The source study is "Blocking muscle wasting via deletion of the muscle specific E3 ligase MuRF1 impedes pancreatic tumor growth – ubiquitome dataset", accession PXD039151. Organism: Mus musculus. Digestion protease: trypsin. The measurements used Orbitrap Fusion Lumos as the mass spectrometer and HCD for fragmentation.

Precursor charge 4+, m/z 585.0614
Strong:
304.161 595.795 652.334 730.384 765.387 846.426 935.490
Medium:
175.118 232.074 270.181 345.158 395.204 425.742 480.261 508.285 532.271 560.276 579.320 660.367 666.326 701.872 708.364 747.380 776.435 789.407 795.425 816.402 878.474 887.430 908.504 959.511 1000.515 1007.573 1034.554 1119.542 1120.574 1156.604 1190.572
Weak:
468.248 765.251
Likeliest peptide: VSHALAEGLGVIAC(cam)IGEKLDER, almost certain, 99%
Mods: carbamidomethylation on C14
Precursor error: +0.3 ppm
Backbone bonds with an ion: 17 of 21
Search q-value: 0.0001
Taxon: Mus musculus
Measured neutral mass: 2336.216 Da
Residues the ladder does not order: V1-A4, L19-D20
Peak annotations:
* 175.118 = y1
* 232.074 = internal AC(cam)
* 270.181 = internal LGV
* 304.161 = y2
* 345.158 = internal IAC(cam)
* 395.204 = b4
* 468.248 = b10(2+)
* 480.261 = y8(2+)
* 508.285 = b5
* 532.271 = y4
* 560.276 = y9(2+)
* 579.320 = b6
* 595.795 = y10(2+)
* 652.334 = y11(2+)
* 660.367 = y5
* 701.872 = y12(2+)
* 708.364 = b7
* 730.384 = y13(2+)
* 747.380 = b8-18
* 765.387 = b8
* 789.407 = y6
* 846.426 = y7
* 878.474 = b9
* 935.490 = b10
* 959.511 = y8
* 1034.554 = b11
* 1119.542 = y9
* 1190.572 = y10